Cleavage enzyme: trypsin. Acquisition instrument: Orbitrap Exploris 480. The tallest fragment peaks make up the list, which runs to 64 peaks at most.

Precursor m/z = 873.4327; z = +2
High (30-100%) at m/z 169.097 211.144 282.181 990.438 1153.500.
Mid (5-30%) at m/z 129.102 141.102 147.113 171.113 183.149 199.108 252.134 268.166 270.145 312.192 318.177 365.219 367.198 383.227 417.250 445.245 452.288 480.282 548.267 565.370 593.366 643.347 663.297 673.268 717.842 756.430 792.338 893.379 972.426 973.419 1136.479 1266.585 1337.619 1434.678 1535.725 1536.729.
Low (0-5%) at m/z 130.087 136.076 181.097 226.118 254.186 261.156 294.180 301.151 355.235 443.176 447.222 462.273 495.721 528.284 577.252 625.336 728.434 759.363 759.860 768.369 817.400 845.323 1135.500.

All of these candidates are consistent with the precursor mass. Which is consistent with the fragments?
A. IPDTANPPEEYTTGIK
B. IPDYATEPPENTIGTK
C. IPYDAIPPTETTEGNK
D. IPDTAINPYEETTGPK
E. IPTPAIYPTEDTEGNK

The peptide is IPTPAIYPTEDTEGNK (E). Match counts for b and y ions: 4 for A, 4 for B, 8 for C, 4 for D and 23 for E.

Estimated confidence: 0.99
Peak assignments:
* 147.113 = y1
* 261.156 = y2
* 318.177 = y3
* 447.222 = y4
* 548.267 = y5
* 663.297 = y6
* 792.338 = y7
* 893.379 = y8
* 990.438 = y9
* 495.721 = y9++
* 1153.500 = y10
* 577.252 = y10++
* 1266.585 = y11
* 1337.619 = y12
* 1434.678 = y13
* 717.842 = y13++
* 1535.725 = y14
* 768.369 = y14++
* 211.144 = b2
* 312.192 = b3
* 480.282 = b5
* 593.366 = b6
* 756.430 = b7
* 129.102 = y1-H2O
* 130.087 = y1-NH3
* 301.151 = y3-NH3
* 972.426 = y9-H2O
* 973.419 = y9-NH3
* 1135.500 = y10-H2O
* 1136.479 = y10-NH3
* 759.363 = y14-H2O++
* 294.180 = b3-H2O
* 462.273 = b5-H2O
* 183.149 = a2
* 452.288 = a5
* 565.370 = a6
* 728.434 = a7
* 141.102 = int. PA-CO
* 169.097 = int. PA
* 171.113 = int. PT-CO
* 181.097 = int. PT-H2O
* 199.108 = int. PT
* 252.134 = int. TPA-H2O
* 270.145 = int. TPA
* 282.181 = int. PAI
* 367.198 = int. PTPA
* 383.227 = int. TPAI
* 443.176 = int. PTED
* 445.245 = int. PAIY
* 643.347 = int. PTPAIY
* 673.268 = int. PTEDTE
* 136.076 = immonium Y
* 759.860 = y14-H2O++ isotope
* 1536.729 = y14 isotope